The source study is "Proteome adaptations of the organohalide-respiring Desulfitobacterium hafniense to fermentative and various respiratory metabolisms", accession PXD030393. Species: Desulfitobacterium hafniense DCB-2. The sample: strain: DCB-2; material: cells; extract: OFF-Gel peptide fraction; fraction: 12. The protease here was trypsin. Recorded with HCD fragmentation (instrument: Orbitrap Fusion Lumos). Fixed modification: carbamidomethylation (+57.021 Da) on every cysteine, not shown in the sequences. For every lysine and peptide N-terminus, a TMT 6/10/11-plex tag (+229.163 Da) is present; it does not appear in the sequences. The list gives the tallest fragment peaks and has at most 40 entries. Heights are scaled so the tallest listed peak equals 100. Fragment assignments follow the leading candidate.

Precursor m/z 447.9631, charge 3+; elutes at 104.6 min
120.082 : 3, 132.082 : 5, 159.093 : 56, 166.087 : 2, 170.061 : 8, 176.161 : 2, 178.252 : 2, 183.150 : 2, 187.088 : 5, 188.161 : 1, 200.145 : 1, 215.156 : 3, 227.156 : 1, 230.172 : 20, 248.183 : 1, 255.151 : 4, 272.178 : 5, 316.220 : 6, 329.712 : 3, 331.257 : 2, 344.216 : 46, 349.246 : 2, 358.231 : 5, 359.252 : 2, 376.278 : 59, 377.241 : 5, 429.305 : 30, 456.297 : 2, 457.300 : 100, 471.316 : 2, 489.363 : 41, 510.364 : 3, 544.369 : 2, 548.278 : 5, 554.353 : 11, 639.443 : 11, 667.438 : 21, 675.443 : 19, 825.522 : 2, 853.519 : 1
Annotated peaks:
376.278,y1+
489.363,y2+
675.443,y3+
344.216,b1+
457.300,b2+
554.353,b3+
667.438,b4+
853.519,b5+
359.252,y1-NH3+
329.712,y3-NH3++
316.220,a1+
429.305,a2+
639.443,a4+
825.522,a5+
159.093,W immonium
230.172,whole tag
Match: NIPIWIK (prob. 0.99)
Modified residues: only the fixed ones; Chemical formula: C60[13C]8H110N12[15N]2O13; Calculated monoisotopic mass: 1340.8586 Da; Matched intensity: 85%; Bonds covered: 6 of 6; Organism: Desulfitobacterium hafniense